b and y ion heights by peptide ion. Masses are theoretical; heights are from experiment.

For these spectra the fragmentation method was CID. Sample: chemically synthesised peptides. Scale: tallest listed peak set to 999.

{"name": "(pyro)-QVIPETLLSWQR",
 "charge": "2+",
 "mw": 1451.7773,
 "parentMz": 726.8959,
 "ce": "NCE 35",
 "moz": [303.178, 324.192, 452.256, 489.257, 550.287, 565.304, 576.289, 621.846, 651.335, 671.380, 689.373, 764.419, 802.457, 877.503, 903.505, 964.535, 1129.600, 1278.673],
 "RelativeIntensity": [30, 10, 10, 90, 30, 999, 280, 60, 40, 30, 150, 90, 40, 200, 40, 50, 40, 20],
 "annotation": ["y2", "b3", "y7++", "y3", "b5", "y9++", "y4", "y10++", "b6", "y11++", "y5", "b7", "y6", "b8", "y7", "b9", "y9", "b11"]}

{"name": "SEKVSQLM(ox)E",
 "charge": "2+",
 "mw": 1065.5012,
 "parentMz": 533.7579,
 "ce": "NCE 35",
 "moz": [217.082, 295.096, 345.177, 386.714, 408.180, 425.721, 444.245, 460.231, 490.242, 623.271, 659.336, 722.339, 772.420, 850.434, 919.455],
 "RelativeIntensity": [130, 589, 320, 40, 659, 110, 440, 460, 10, 420, 539, 999, 619, 450, 370],
 "annotation": ["b2", "y2", "b3", "b7++", "y3", "y7++", "b4", "b8++", "y8++", "y5", "b6", "y6", "b7", "y7", "b8"]}

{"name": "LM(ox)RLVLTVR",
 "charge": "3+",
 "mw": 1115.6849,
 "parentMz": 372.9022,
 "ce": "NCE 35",
 "moz": [175.119, 188.121, 209.118, 244.663, 261.127, 265.660, 274.187, 315.194, 417.228, 422.260, 428.790, 471.794, 488.319, 502.308, 530.312, 587.388, 629.380, 742.464],
 "RelativeIntensity": [130, 33, 22, 163, 22, 109, 119, 423, 43, 33, 130, 22, 999, 282, 119, 65, 239, 22],
 "annotation": ["y1", "y3++", "b3++", "y4++", "b2", "b4++", "y2", "b5++", "b3", "b7++", "y7++", "b8++", "y4", "y8++", "b4", "y5", "b5", "b6"]}

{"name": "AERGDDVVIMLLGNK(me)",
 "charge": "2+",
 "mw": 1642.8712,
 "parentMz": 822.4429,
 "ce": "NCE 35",
 "moz": [275.171, 332.193, 357.188, 401.746, 414.210, 445.277, 478.246, 500.815, 529.237, 543.766, 558.361, 600.308, 615.842, 644.263, 656.850, 685.361, 689.401, 722.403, 742.382, 743.332, 786.924, 802.486, 842.400, 901.554, 955.484, 1000.622, 1086.525, 1115.649, 1199.609, 1230.676, 1287.698, 1312.693, 1369.714, 1483.757],
 "RelativeIntensity": [30, 100, 40, 10, 20, 180, 50, 20, 350, 40, 150, 50, 20, 999, 20, 30, 280, 539, 30, 100, 60, 210, 190, 160, 320, 979, 290, 420, 230, 40, 170, 270, 100, 130],
 "annotation": ["y2", "y3", "b3", "y7++", "b4", "y4", "b9++", "y9++", "b5", "b10++", "y5", "b11++", "y11++", "b6", "b12++", "b13++", "y6", "y13++", "b14++", "b7", "y14++", "y7", "b8", "y8", "b9", "y9", "b10", "y10", "b11", "y11", "y12", "b12", "b13", "b14"]}

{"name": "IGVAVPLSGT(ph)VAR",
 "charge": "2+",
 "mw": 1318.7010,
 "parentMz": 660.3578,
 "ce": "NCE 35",
 "moz": [246.156, 270.181, 341.218, 345.224, 440.287, 490.252, 525.771, 526.238, 537.340, 575.305, 583.260, 603.816, 650.424, 670.292, 737.456, 783.376, 794.477, 880.429, 979.497, 1050.534, 1145.597],
 "RelativeIntensity": [20, 30, 140, 20, 330, 30, 20, 20, 10, 40, 50, 30, 140, 20, 20, 40, 30, 999, 70, 40, 10],
 "annotation": ["y2", "b3", "b4", "y3", "b5", "y9++", "y10++", "y4", "b6", "y11++", "y5", "y12++", "b7", "y6", "b8", "y7", "b9", "y8", "y9", "y10", "b12"]}

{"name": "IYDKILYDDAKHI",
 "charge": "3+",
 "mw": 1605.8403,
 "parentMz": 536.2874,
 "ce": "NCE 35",
 "moz": [199.132, 234.650, 260.642, 269.161, 277.155, 292.164, 317.184, 349.677, 373.726, 392.182, 397.256, 431.209, 455.258, 468.293, 487.751, 512.771, 520.277, 544.293, 570.285, 583.320, 605.803, 608.340, 633.361, 665.854, 669.851, 698.347, 738.380, 746.445, 747.385, 861.410, 909.508, 974.494, 1024.535, 1087.578, 1139.562],
 "RelativeIntensity": [119, 83, 107, 190, 143, 83, 12, 48, 48, 95, 36, 131, 59, 155, 178, 226, 131, 36, 36, 107, 36, 166, 119, 892, 48, 178, 428, 155, 999, 95, 12, 48, 12, 24, 24],
 "annotation": ["y3++", "y4++", "b4++", "y2", "b2", "y5++", "b5++", "y6++", "b6++", "b3", "y3", "y7++", "b7++", "y4", "y8++", "b8++", "b4", "y9++", "b9++", "y5", "b10++", "y10++", "b5", "y11++", "b11++", "y6", "b12++", "b6", "y12++", "y7", "b7", "y8", "b8", "y9", "b9"]}

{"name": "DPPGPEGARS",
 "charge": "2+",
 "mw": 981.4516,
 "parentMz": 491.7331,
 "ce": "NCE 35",
 "moz": [213.087, 262.151, 308.656, 310.140, 333.188, 367.161, 385.693, 390.210, 434.220, 439.212, 464.214, 519.252, 593.257, 616.305, 673.326, 721.315, 770.379],
 "RelativeIntensity": [170, 20, 100, 110, 30, 130, 999, 70, 290, 90, 20, 10, 20, 210, 260, 10, 809],
 "annotation": ["b2", "y2", "y6++", "b3", "y3", "b4", "y8++", "y4", "y9++", "b9++", "b5", "y5", "b6", "y6", "y7", "b8", "y8"]}